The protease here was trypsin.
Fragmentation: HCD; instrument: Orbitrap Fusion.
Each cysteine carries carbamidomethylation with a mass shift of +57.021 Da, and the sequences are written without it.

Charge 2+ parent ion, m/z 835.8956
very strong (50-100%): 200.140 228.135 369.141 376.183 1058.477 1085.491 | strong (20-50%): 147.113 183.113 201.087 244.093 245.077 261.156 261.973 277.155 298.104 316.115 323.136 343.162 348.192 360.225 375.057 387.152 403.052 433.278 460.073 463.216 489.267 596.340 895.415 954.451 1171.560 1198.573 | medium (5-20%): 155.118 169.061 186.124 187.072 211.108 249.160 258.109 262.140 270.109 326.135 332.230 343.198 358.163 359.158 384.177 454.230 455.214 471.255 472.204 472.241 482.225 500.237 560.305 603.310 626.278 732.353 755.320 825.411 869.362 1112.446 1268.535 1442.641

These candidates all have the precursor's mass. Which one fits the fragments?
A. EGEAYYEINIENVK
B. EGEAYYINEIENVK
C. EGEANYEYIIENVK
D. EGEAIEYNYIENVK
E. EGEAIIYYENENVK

The answer is E.

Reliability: 90%
Matched peaks: 147.11 -> y1 | 169.06 -> b2-18 | 187.07 -> b2 | 258.11 -> int. GEA | 298.10 -> b3-18 | 316.12 -> b3 | 343.20 -> y3-17 | 359.16 -> a4 | 360.23 -> y3 | 369.14 -> b4-18 | 387.15 -> b4 | 471.26 -> y4-18 | 472.24 -> y4-17 | 482.23 -> b5-18 | 489.27 -> y4 | 500.24 -> b5 | 603.31 -> y5 | 732.35 -> y6 | 895.42 -> y7 | 1058.48 -> y8 | 1171.56 -> y9
Likely interfering peptide: NLDELMENDYTGKK, charge 2, m/z 835.39; its peaks: 228.14 -> b2 | 332.23 -> y3 | 343.16 -> b3 | 433.28 -> y4 | 472.20 -> b4 | 596.34 -> y5 | 825.41 -> y7 | 954.45 -> y8 | 1085.49 -> y9 | 1198.57 -> y10 | 1442.64 -> y12